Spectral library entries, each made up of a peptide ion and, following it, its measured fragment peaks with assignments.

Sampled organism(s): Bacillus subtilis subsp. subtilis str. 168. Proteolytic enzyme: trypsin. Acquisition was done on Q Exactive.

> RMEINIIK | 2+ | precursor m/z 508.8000
101.071 Th, 8
102.056 Th, 1 "immonium E"
110.072 Th, 8
112.087 Th, 1 "immonium R-17"
115.087 Th, 1
120.081 Th, 30
127.087 Th, 11
129.102 Th, 71 "y1-18"
130.086 Th, 48 "y1-17"
136.076 Th, 4
138.091 Th, 4
143.118 Th, 2
147.113 Th, 72 "y1"
155.082 Th, 5
155.118 Th, 2
157.109 Th, 3
157.134 Th, 1
159.114 Th, 1
173.129 Th, 3
175.119 Th, 7
183.113 Th, 3
187.108 Th, 4
191.117 Th, 4
196.109 Th, 2
199.107 Th, 3
199.180 Th, 2
200.140 Th, 3 "IN-28 internal"
211.860 Th, 5
211.884 Th, 3
215.139 Th, 1
219.112 Th, 3
226.156 Th, 6
227.102 Th, 11
228.136 Th, 4 "IN internal"
242.186 Th, 4 "y2-18"
260.197 Th, 34 "y2"
276.105 Th, 1
283.143 Th, 2
288.148 Th, 2 "b2"
304.876 Th, 1
322.664 Th, 4 "b5^2"
372.261 Th, 9
373.189 Th, 1
379.207 Th, 2 "b6^2"
417.192 Th, 12 "b3"
429.178 Th, 1
452.778 Th, 2
487.325 Th, 1 "y4"
499.785 Th, 2
530.274 Th, 15 "b4"
616.325 Th, 2 "a5"
627.292 Th, 4 "b5-17"
644.319 Th, 100 "b5"
729.408 Th, 57 "a6"
732.428 Th, 4
733.450 Th, 2
740.378 Th, 4 "b6-17"
756.422 Th, 3
757.402 Th, 88 "b6"
772.366 Th, 2
797.362 Th, 2
842.494 Th, 30 "a7"
870.487 Th, 21 "b7"
1016.593 Th, 47 "precursor"
Probability: 99%

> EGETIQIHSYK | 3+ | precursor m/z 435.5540
101.072 Th, 9 "immonium Q"
102.056 Th, 33 "a1"
110.072 Th, 57 "immonium H"
120.081 Th, 8
129.103 Th, 45 "y1-18"
130.050 Th, 13
130.087 Th, 25 "y1-17"
136.076 Th, 38 "immonium Y"
138.092 Th, 14
141.066 Th, 23
141.102 Th, 17
143.118 Th, 7
147.113 Th, 42 "y1"
155.118 Th, 27
157.134 Th, 46
159.077 Th, 6 "a2"
169.061 Th, 32 "b2-18"
171.113 Th, 7
175.119 Th, 17
183.113 Th, 24
185.092 Th, 17
185.129 Th, 27
187.072 Th, 12 "b2"
187.145 Th, 50
197.129 Th, 8
199.181 Th, 8
200.104 Th, 7
200.140 Th, 100
203.104 Th, 6
204.135 Th, 14
213.088 Th, 9
215.140 Th, 7
225.098 Th, 9
228.135 Th, 19
242.151 Th, 9
265.118 Th, 9
270.109 Th, 8
298.104 Th, 7 "b3-18"
322.183 Th, 11
341.195 Th, 19
379.205 Th, 23
381.142 Th, 10
388.209 Th, 7 "y6^2"
397.208 Th, 22 "y3"
399.153 Th, 7 "b4-18"
417.883 Th, 6
438.738 Th, 7
439.240 Th, 7
446.734 Th, 6
456.222 Th, 11
534.267 Th, 25 "y4"
536.281 Th, 9
537.794 Th, 9
555.288 Th, 11
647.352 Th, 15 "y5"
692.346 Th, 21
708.329 Th, 7
758.388 Th, 54 "y6-17"
761.371 Th, 9
763.384 Th, 37
775.410 Th, 22 "y6"
779.381 Th, 9
888.499 Th, 11 "y7"
1181.646 Th, 7
Probability: 99%

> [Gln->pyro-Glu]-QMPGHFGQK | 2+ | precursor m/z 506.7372
101.072 Th, 10 "immonium Q"
102.056 Th, 8
104.053 Th, 4 "immonium M"
110.072 Th, 33 "immonium H"
115.087 Th, 3
120.081 Th, 20 "immonium F"
129.102 Th, 96 "y1-18"
130.087 Th, 47 "y1-17"
136.076 Th, 15
138.091 Th, 7
147.113 Th, 48 "y1"
155.082 Th, 8 "PG internal"
155.118 Th, 11
157.134 Th, 3
167.082 Th, 100
174.055 Th, 7
175.120 Th, 11
183.114 Th, 3
187.145 Th, 4
192.069 Th, 11
194.066 Th, 4
197.129 Th, 3
200.140 Th, 8
201.123 Th, 3
211.808 Th, 5
211.832 Th, 7
215.085 Th, 16 "a2"
215.139 Th, 8
224.041 Th, 12
226.037 Th, 3
240.136 Th, 9 "y4^2"
243.080 Th, 4 "b2"
258.144 Th, 16 "y2-17"
264.146 Th, 13
276.156 Th, 8
285.134 Th, 8 "HF internal"
292.141 Th, 12 "PGH internal"
303.141 Th, 4
308.664 Th, 10 "y5^2"
332.194 Th, 14 "y3"
342.156 Th, 5 "GHF internal"
411.215 Th, 5
424.189 Th, 3
439.213 Th, 6 "PGHF internal"
470.133 Th, 3
470.208 Th, 3
479.263 Th, 22 "y4"
496.230 Th, 8 "PGHFG internal"
513.258 Th, 3
534.215 Th, 12 "b5"
536.312 Th, 3
606.294 Th, 3
616.322 Th, 10 "y5"
624.292 Th, 6 "PGHFGQ internal"
625.280 Th, 4
673.345 Th, 23 "y6"
681.282 Th, 7 "b6"
738.296 Th, 4 "b7"
753.367 Th, 4 "y7-17"
770.396 Th, 51 "y7"
770.403 Th, 21
866.367 Th, 4 "b8"
883.455 Th, 8
1037.504 Th, 3
Probability: 99%

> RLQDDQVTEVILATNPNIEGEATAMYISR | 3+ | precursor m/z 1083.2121
120.151 Th, 5
129.103 Th, 5
136.076 Th, 10 "immonium Y"
138.093 Th, 5
157.356 Th, 4
160.727 Th, 5
175.119 Th, 10 "y1"
185.128 Th, 5 "LA internal"
212.103 Th, 25 "NP internal"
227.176 Th, 5 "IL internal"
231.098 Th, 8 "TE internal"
237.561 Th, 4
262.151 Th, 12 "y2"
268.166 Th, 7
305.013 Th, 7
325.187 Th, 10 "PNI internal"
330.168 Th, 5 "VTE internal"
343.449 Th, 4
375.236 Th, 11 "y3"
397.283 Th, 5 "VILA internal"
469.735 Th, 10 "b8-18^2"
534.255 Th, 20 "b9-18^2"
538.297 Th, 12 "y4"
543.264 Th, 11 "b9^2"
576.230 Th, 5
740.374 Th, 6 "y6"
841.421 Th, 11 "y7"
855.431 Th, 13 "b7"
894.984 Th, 5
897.464 Th, 5 "b16^2"
912.449 Th, 9 "y8"
1085.530 Th, 35 "b9"
1086.508 Th, 16
1098.520 Th, 41 "y10"
1184.586 Th, 100 "b10"
1227.571 Th, 41 "y11"
1297.660 Th, 31 "b11"
1340.667 Th, 9 "y12"
1411.747 Th, 11
1438.676 Th, 10
1454.744 Th, 6
1481.787 Th, 21 "b13"
1495.387 Th, 5
1551.755 Th, 72 "y14"
1553.733 Th, 11
1666.775 Th, 6
1696.883 Th, 6 "b15"
1697.858 Th, 10
1766.815 Th, 6 "y16"
3102.656 Th, 6
Probability: 99%